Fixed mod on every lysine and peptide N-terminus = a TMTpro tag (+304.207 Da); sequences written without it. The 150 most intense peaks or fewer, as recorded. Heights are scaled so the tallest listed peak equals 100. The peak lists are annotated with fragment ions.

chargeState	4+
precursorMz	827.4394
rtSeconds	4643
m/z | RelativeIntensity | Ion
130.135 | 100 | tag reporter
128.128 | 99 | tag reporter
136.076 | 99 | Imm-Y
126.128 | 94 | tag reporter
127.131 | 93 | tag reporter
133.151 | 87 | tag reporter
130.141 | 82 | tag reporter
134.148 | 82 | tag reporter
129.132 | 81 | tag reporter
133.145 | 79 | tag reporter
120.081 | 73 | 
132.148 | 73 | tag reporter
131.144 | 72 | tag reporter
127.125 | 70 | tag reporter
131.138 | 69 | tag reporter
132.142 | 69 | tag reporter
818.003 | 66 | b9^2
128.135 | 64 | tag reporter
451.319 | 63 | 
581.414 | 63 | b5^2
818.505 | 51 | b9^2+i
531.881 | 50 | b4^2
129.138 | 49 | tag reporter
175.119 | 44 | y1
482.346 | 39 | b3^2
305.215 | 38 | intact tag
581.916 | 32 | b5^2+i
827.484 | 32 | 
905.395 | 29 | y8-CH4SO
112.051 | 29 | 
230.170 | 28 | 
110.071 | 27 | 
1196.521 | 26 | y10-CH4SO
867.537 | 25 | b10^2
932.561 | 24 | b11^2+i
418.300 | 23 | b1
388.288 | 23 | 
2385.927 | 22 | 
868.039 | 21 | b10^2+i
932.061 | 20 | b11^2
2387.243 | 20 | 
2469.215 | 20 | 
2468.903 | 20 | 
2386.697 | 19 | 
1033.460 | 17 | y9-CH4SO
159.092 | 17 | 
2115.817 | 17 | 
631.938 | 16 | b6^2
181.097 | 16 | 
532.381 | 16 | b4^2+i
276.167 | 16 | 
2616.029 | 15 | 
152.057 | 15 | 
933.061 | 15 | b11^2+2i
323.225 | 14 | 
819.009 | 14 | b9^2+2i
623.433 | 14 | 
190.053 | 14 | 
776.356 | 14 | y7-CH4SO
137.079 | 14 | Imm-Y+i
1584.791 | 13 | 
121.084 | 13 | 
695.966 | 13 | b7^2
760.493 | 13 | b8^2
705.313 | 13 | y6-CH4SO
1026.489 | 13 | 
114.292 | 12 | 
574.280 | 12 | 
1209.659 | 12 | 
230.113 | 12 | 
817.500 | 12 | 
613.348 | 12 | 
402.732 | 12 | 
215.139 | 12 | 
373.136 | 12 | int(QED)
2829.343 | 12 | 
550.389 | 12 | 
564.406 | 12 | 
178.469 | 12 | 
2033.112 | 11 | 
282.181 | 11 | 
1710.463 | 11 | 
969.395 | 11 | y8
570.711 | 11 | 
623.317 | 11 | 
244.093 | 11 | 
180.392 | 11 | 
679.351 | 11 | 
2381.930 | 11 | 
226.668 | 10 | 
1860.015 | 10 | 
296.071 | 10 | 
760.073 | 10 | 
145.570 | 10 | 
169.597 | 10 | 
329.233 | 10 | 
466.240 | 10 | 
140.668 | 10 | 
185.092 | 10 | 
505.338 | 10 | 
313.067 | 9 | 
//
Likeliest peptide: IKLVVTQEDVELAYQEAM[+15.9949]MNMAR
Confidence in the match: low, 40%
Alternatives: IKLVVTQEDVELAYQEAMM[+15.9949]NMAR - very low, 35%; IKLVVTQEDVELAYQEAMMNM[+15.9949]AR - very low, 25%
From protein: Selenide, water dikinase 1 (SEPHS1, P49903); Position in protein: 224-246; Precursor neutral mass: 3305.728 Da

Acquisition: Biological source: Homo sapiens. Conditions of this sample: strain: LNCaP; material: nuclear lysate. Digestion enzyme: trypsin. Spectra were recorded on Orbitrap Exploris 480 using HCD fragmentation.